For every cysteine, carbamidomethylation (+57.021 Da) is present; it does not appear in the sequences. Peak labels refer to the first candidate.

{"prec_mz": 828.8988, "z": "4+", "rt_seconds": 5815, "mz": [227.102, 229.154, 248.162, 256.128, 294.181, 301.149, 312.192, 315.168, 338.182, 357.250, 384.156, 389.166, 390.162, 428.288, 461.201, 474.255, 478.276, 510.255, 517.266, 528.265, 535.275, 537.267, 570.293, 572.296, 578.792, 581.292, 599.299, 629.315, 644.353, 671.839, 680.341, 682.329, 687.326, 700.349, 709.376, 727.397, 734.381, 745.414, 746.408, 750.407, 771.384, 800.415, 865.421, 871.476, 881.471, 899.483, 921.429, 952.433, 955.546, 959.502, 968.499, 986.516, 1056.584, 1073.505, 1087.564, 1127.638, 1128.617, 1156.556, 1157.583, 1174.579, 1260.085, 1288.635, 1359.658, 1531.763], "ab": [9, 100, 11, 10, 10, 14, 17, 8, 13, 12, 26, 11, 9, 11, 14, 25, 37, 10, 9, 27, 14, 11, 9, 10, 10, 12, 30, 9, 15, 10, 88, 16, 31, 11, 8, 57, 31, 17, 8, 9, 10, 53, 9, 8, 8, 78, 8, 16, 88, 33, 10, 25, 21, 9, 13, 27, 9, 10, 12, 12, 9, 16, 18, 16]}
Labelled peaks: 248.162 -> y2, 474.255 -> y4, 750.407 -> y6, 865.421 -> y7, 1073.505 -> y9, 537.267 -> y9²⁺, 581.292 -> y16³⁺, 384.156 -> b3, 528.265 -> y9-H2O²⁺
Top candidate: YGYVIECTGVDKDADGNVIAVHAN(deam)YLPETK
Assignment confidence: 60%

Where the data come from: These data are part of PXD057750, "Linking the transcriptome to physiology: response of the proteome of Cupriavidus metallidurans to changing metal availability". The sample was prepared from Cupriavidus metallidurans CH34. Sample conditions: medium: Tris-buffered mineral salt medium with sodium gluconate. The protein sample was treated with trypsin for digestion. Acquired on Orbitrap Exploris 480 with HCD.